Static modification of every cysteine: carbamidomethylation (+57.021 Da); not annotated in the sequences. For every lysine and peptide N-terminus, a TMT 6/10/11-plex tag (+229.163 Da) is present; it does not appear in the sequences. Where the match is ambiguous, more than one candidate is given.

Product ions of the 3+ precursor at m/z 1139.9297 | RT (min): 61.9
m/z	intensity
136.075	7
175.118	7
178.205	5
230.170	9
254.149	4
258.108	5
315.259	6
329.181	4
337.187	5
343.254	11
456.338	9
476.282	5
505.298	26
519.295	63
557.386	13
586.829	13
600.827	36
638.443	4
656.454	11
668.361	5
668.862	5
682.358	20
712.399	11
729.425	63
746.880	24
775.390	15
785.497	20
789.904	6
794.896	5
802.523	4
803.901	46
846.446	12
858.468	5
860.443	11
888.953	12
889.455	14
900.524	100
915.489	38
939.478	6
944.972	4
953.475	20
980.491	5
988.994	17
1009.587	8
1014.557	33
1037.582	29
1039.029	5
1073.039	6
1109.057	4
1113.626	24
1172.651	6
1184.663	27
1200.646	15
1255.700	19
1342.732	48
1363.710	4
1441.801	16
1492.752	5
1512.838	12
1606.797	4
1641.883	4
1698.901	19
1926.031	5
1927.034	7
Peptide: ILTVEDHYYEGGIGEAVSAAVVGEPGVTVTR
P(correct): 99%
Other possibilities: nothing close
Theoretical neutral mass: 3416.7667 Da
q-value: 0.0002
Protein: Transketolase (Tkt, P40142)
Position in protein: 556-586
Taxon: Mus musculus
Neutral mass: 3416.767 Da
Explained peaks: immonium Y (136.08), y1 (175.12), whole tag (230.17), int PGV (254.15), int GEA (258.11), a1 (315.26), int AVSA (329.18), b1 (343.25), b2 (456.34), y4 (476.28), b7(2+) (519.30), b3 (557.39), b8(2+) (600.83), b4-18 (638.44), b4 (656.45), b9(2+) (682.36), y7-17 (712.40), y7 (729.43), b10(2+) (746.88), b11(2+) (775.39), b5 (785.50), b12-18(2+) (794.90), b12(2+) (803.90), y8 (858.47), b13(2+) (860.44), b14(2+) (888.95), b14(2+) M+1 (889.46), b6 (900.52), y9 (915.49), b15(2+) (953.48), b16(2+) (988.99), a7 (1009.59), y10 (1014.56), b7 (1037.58), b18-18(2+) (1073.04), y11 (1113.63), a8 (1172.65), y12 (1184.66), b8 (1200.65), y13 (1255.70), y14 (1342.73), b9 (1363.71), y15 (1441.80), b10 (1492.75), y16 (1512.84), b12 (1606.80), y17 (1641.88), y18 (1698.90), y21 (1926.03), y21 M+1 (1927.03)

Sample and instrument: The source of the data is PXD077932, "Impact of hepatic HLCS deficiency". The sample derives from Mus musculus. Recorded for this sample: run type: fraction series; material: liver; genotype: Hlcs floxed; time: 24 h fasted; tmt mix: eGFP-injected control and iCre-injected Hlcs liver knockout; fraction: 2. Digestion of the proteins employed trypsin. Instrument: Orbitrap Fusion Lumos, HCD.